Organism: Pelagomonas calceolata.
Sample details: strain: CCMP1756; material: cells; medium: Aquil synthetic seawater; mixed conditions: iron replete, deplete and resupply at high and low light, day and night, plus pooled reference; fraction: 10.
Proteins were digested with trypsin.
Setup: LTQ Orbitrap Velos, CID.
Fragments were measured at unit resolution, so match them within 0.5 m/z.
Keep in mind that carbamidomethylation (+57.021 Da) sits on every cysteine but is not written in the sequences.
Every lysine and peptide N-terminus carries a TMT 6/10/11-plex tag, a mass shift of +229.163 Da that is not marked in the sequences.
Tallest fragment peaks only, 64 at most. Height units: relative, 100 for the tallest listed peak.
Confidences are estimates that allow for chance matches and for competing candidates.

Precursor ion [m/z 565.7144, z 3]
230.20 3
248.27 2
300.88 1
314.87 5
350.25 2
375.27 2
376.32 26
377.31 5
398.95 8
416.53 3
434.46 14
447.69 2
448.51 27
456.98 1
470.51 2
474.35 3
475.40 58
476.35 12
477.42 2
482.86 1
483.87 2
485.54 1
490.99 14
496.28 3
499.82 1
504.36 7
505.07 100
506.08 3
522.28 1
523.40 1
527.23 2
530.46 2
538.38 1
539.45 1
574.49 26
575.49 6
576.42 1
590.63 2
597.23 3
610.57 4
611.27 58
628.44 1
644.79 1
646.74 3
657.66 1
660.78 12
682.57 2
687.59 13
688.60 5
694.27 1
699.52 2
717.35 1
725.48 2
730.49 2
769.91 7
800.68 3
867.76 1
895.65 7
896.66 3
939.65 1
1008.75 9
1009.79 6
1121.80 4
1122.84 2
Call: RLEAPVLLVVK
Conf.: 0.99
Formula: C74[13C]8H145N17[15N]2O18 | Precursor mass error: -0.6 ppm | Explained intensity: 77% | Backbone bonds with an ion: 7 of 10 | Protein: DRTGG domain-containing protein (PECAL_6P11670, A0A8J2T1T5) | Protein positions: 159-169 | Organism: Pelagomonas calceolata | Measured neutral mass: 1694.121 Da
Labelled peaks:
230.20 3 ?
248.27 2 ?
300.88 1 ?
314.87 5 b3++
350.25 2 ?
375.27 2 ?
376.32 26 y1
377.31 5 y1 isotope
398.95 8 b5++
416.53 3 ?
434.46 14 ?
447.69 2 ?
448.51 27 b6++
456.98 1 ?
470.51 2 ?
474.35 3 ?
475.40 58 y2
476.35 12 y2 isotope
477.42 2 ?
482.86 1 ?
483.87 2 ?
485.54 1 ?
490.99 14 ?
496.28 3 ?
499.82 1 ?
504.36 7 ?
505.07 100 b7++
506.08 3 ?
522.28 1 ?
523.40 1 ?
527.23 2 ?
530.46 2 ?
538.38 1 ?
539.45 1 ?
574.49 26 y3
575.49 6 y3 isotope
576.42 1 ?
590.63 2 ?
597.23 3 ?
610.57 4 ?
611.27 58 b9++
628.44 1 ?
644.79 1 ?
646.74 3 ?
657.66 1 ?
660.78 12 b10++
682.57 2 ?
687.59 13 y4
688.60 5 y4 isotope
694.27 1 ?
699.52 2 ?
717.35 1 ?
725.48 2 ?
730.49 2 ?
769.91 7 ?
800.68 3 y5
867.76 1 ?
895.65 7 b6
896.66 3 b6 isotope
939.65 1 ?
1008.75 9 b7
1009.79 6 b7 isotope
1121.80 4 b8
1122.84 2 b8 isotope